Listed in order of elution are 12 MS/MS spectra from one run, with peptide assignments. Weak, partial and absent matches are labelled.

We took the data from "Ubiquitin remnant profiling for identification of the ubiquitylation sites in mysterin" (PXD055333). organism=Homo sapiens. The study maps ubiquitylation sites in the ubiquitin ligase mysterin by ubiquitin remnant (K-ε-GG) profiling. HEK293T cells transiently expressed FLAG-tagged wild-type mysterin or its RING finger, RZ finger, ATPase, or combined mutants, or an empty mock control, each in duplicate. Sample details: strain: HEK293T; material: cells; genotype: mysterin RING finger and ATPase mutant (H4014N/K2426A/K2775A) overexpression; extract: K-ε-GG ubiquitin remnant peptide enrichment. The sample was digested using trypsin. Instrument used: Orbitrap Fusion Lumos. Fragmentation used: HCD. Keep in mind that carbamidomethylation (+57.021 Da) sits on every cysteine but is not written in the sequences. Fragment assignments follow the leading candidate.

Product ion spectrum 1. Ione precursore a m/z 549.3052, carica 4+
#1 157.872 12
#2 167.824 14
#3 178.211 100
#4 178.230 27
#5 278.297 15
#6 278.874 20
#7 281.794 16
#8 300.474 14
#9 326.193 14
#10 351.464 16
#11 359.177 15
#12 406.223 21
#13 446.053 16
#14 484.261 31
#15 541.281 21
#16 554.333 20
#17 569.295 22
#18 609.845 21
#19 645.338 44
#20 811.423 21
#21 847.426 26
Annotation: 326.193 [b6++] | 554.333 [b5] | 645.338 [y5] | 847.426 [y7]
Peptide call: LKPTNPAAQK[+114.0429]ALTTPTHYK
Posterior probability: 0.55
Alternative assignments: LK[+114.0429]PTNPAAQKALTTPTHYK (confidence 0.05); other (confidence 0.40)
Neutral mass: 2193.192 Da

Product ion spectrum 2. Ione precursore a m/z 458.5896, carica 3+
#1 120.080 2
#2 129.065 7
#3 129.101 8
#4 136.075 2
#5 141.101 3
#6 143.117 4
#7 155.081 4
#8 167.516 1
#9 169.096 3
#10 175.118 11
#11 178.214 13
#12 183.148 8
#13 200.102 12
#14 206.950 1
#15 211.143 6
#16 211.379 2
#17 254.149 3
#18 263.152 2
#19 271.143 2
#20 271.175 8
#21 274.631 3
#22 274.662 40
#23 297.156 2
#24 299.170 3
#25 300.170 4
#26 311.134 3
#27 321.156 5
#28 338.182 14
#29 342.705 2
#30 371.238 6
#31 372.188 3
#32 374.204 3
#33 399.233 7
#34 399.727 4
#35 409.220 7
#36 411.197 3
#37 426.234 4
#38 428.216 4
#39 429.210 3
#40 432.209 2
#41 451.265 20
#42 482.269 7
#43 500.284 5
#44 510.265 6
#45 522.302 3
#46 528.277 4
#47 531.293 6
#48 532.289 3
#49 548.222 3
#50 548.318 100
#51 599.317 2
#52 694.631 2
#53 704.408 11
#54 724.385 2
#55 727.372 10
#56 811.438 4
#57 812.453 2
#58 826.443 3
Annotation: 129.065 [b2] | 136.075 [immonium Y] | 175.118 [y1] | 183.148 [int. PL-CO] | 200.102 [b3] | 211.143 [int. PL] | 254.149 [int. GVP] | 271.175 [a4] | 274.662 [y4++] | 299.170 [b4] | 321.156 [y2-NH3] | 338.182 [y2] | 372.188 [int. EK[+114.0429]] | 374.204 [int. PLY] | 399.233 [int. K[+114.0429]GV] | 411.197 [int. EK[+114.0429]G-H2O] | 428.216 [b5] | 429.210 [int. EK[+114.0429]G] | 451.265 [y3] | 528.277 [int. VEK[+114.0429]G] | 531.293 [y4-NH3] | 548.318 [y4] | 704.408 [y6] | 727.372 [b7] | 826.443 [b8]
Peptide call: AGAVEK[+114.0429]GVPLYR
Posterior probability: 0.99
Mods: a diglycine remnant of ubiquitin on K6
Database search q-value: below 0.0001
Organism: Homo sapiens
Neutral mass: 1372.747 Da

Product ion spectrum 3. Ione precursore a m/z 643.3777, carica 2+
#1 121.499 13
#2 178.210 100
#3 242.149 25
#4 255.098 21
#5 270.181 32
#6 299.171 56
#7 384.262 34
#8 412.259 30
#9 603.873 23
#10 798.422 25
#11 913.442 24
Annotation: 242.149 [b2] | 299.171 [int. QIG] | 384.262 [a4] | 412.259 [b4] | 798.422 [b8]
Peptide call: LQIGELSGK[+114.0429]VK
Posterior probability: 0.85
Alternative assignments: other (confidence 0.15)
Mods: a diglycine remnant of ubiquitin on K9
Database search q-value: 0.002
Organism: Homo sapiens
Neutral mass: 1284.741 Da

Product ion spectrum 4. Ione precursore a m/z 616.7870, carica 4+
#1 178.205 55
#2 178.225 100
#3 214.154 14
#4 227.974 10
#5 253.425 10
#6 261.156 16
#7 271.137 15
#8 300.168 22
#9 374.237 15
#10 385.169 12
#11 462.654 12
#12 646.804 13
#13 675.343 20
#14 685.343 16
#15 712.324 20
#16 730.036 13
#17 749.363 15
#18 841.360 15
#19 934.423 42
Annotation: 300.168 [b2] | 385.169 [int. PTGE] | 646.804 [y11++] | 712.324 [y12++] | 841.360 [y14++] | 934.423 [y8]
Peptide call: GK[+114.0429]PTGEVEEMTEKPEMTAEEK
Posterior probability: 0.90
Mods: a diglycine remnant of ubiquitin on K2
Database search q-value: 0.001
Organism: Homo sapiens
Neutral mass: 2463.119 Da

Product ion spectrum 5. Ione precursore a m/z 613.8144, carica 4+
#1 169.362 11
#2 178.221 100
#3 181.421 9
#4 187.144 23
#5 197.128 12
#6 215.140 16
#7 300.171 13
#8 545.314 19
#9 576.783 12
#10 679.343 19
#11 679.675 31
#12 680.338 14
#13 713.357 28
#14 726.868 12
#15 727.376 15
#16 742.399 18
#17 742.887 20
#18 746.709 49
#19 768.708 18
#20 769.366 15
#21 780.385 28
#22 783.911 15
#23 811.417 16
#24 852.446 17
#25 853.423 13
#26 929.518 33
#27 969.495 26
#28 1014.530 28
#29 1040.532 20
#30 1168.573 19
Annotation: 187.144 [a2] | 197.128 [b2-H2O] | 215.140 [b2] | 545.314 [y3] | 679.343 [b19+++] | 679.675 [b19+++ M+1] | 726.868 [y12++] | 727.376 [y12++ M+1] | 746.709 [y19+++] | 780.385 [y20+++] | 811.417 [y5] | 969.495 [y7] | 1040.532 [y8] | 1168.573 [y9]
Peptide call: ITTTFGEHLNAVQASAEHQK[+114.0429]R
Posterior probability: 0.90
Mods: a diglycine remnant of ubiquitin on K20
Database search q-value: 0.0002
Organism: Homo sapiens
Neutral mass: 2451.228 Da

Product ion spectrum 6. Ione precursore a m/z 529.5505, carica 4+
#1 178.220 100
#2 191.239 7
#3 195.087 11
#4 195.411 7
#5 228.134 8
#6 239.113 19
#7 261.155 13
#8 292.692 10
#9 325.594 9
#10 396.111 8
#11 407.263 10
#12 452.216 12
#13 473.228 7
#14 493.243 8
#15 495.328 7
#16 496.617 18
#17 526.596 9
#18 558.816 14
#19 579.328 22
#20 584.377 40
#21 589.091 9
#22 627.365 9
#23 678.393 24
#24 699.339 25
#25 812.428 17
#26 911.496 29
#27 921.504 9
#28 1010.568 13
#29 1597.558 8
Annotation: 261.155 [y2] | 292.692 [y5++] | 407.263 [y7++] | 495.328 [b5] | 558.816 [y10++] | 584.377 [y5]
Peptide call: KPGVIDK[+114.0429]FTSDTKPIINK
Posterior probability: 0.80
Alternative assignments: K[+114.0429]PGVIDKFTSDTKPIINK (confidence 0.10)
Organism: Homo sapiens
Neutral mass: 2114.173 Da

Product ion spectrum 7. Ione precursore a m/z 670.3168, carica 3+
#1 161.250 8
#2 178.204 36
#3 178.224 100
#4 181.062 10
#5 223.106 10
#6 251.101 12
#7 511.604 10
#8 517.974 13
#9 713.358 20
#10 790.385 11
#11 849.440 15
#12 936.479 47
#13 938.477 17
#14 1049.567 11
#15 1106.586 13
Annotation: 223.106 [a2] | 251.101 [b2] | 849.440 [y6] | 936.479 [y7] | 1049.567 [y8] | 1106.586 [y9]
Peptide call: YSEQMTYGISSEK[+114.0429]MLK
Posterior probability: 0.85
Alternative assignments: other (confidence 0.15)
Mods: a diglycine remnant of ubiquitin on K13
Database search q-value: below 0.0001
Organism: Homo sapiens
Neutral mass: 2007.929 Da

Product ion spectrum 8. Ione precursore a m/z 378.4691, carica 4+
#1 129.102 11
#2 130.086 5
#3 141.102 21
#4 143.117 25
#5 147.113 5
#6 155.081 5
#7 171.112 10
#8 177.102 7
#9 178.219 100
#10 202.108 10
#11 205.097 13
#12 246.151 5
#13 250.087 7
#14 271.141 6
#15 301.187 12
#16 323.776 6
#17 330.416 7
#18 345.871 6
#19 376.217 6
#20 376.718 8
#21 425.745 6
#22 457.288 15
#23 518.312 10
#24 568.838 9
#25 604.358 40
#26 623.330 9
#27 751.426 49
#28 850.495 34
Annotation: 129.102 [y1-H2O] | 130.086 [y1-NH3] | 143.117 [int. GL-CO] | 147.113 [y1] | 155.081 [int. PG] | 171.112 [int. GL] | 177.102 [a2] | 205.097 [b2] | 301.187 [y3] | 376.217 [y6++] | 457.288 [y4] | 604.358 [y5] | 751.426 [y6] | 850.495 [y7]
Peptide call: FGLTK[+114.0429]VFFRPGK
Posterior probability: 0.99
Mods: a diglycine remnant of ubiquitin on K5
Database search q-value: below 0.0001
Organism: Homo sapiens
Neutral mass: 1509.847 Da

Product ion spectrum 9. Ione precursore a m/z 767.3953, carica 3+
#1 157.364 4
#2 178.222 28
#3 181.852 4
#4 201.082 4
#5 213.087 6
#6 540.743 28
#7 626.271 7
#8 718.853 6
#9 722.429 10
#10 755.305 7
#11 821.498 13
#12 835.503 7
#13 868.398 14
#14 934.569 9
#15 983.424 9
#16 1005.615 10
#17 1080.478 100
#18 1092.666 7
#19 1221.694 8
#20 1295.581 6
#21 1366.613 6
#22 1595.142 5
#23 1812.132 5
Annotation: 213.087 [int. PD] | 540.743 [y9++] | 626.271 [y5] | 722.429 [b6] | 755.305 [y6] | 821.498 [b7] | 868.398 [y7] | 934.569 [b8] | 983.424 [y8] | 1005.615 [b9] | 1080.478 [y9] | 1295.581 [y11] | 1366.613 [y12]
Peptide call: VPSPK[+114.0429]VVLASQPDLECGFSR
Posterior probability: 0.90
Mods: a diglycine remnant of ubiquitin on K5
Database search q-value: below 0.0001
Organism: Homo sapiens
Neutral mass: 2299.164 Da

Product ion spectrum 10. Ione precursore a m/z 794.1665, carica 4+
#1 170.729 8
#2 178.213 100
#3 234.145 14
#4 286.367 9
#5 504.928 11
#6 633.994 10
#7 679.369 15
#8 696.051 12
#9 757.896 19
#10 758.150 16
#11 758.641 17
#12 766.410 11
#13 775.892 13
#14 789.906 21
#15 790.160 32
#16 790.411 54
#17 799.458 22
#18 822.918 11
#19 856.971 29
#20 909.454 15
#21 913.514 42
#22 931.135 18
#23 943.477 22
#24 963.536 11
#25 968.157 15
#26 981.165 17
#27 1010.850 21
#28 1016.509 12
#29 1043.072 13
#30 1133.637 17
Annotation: 234.145 [y2] | 789.906 [precursor-NH3++++] | 790.160 [precursor-NH3++++ M+1] | 790.411 [precursor-NH3++++ M+2] | 799.458 [y14++] | 856.971 [y15++] | 913.514 [y16++] | 1043.072 [y18++]
Peptide call: KQQAK[+114.0429]FDECVLDKLGWVRPDLGELSK
Posterior probability: 0.30
Alternative assignments: K[+114.0429]QQAKFDECVLDKLGWVRPDLGELSK (confidence 0.30); other (confidence 0.40)
Neutral mass: 3172.637 Da

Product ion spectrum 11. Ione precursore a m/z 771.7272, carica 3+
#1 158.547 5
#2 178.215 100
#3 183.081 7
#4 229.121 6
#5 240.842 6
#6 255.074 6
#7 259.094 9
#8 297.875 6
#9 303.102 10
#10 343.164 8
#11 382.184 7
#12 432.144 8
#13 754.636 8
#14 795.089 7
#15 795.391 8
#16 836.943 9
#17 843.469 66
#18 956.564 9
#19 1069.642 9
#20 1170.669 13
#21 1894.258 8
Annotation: 303.102 [b2] | 432.144 [b3] | 843.469 [y7] | 956.564 [y8] | 1069.642 [y9] | 1170.669 [y10]
Peptide call: [+42.0106]-MEELDGEPTVTLIPGVNSK[+114.0429]K
Posterior probability: 0.90
Mods: acetylation on the N-terminus and a diglycine remnant of ubiquitin on K19
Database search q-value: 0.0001
Organism: Homo sapiens
Neutral mass: 2312.160 Da

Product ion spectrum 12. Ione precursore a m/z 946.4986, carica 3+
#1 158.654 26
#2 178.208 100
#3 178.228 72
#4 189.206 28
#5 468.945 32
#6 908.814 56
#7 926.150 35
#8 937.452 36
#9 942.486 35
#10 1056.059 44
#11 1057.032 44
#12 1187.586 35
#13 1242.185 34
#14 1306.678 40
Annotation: 937.452 [y9] | 942.486 [y19++] | 1056.059 [y22++] | 1187.586 [y11] | 1306.678 [b12-H2O]
Peptide call: LIEEK[+114.0429]GAVDALAAALAHISGASSFEPR
Posterior probability: 0.60
Alternative assignments: other (confidence 0.40)
Neutral mass: 2836.474 Da